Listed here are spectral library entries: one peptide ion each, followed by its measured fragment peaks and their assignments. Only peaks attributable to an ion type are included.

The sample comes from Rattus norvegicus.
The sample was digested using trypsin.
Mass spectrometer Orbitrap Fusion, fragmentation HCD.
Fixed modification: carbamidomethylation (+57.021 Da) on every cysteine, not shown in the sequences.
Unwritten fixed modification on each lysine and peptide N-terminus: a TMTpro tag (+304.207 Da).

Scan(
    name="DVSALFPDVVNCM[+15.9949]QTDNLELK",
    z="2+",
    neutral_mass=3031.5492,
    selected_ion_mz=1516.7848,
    ms2={120.081: (4.69, "immonium F"), 213.087: (5.52, "int. PD"), 275.081: (4.23, "int. NC"), 305.215: (24.27, "intact tag"), 312.155: (8.48, "int. PDV"), 392.247: (6.34, "a(1)"), 411.223: (4.33, "int. PDVV"), 420.241: (57.32, "b(1)"), 451.320: (57.18, "y(1)"), 491.316: (6.13, "a(2)"), 519.310: (28.03, "b(2)"), 564.404: (28.12, "y(2)"), 588.330: (4.12, "b(3)-H2O"), 606.341: (37.70, "b(3)"), 649.384: (16.27, "a(4)"), 659.368: (9.98, "b(4)-H2O"), 677.379: (86.13, "b(4)"), 693.446: (20.08, "y(3)"), 762.468: (12.31, "a(5)"), 772.451: (5.43, "b(5)-H2O"), 790.463: (100.00, "b(5)"), 806.531: (9.33, "y(4)"), 909.537: (15.06, "a(6)"), 920.574: (13.87, "y(5)"), 937.531: (54.69, "b(6)"), 1035.599: (5.79, "y(6)"), 1136.649: (8.03, "y(7)"), 1149.613: (10.31, "b(8)"), 1264.705: (3.85, "y(8)"), 1347.747: (4.85, "b(10)")}
)
Est. probability: 0.99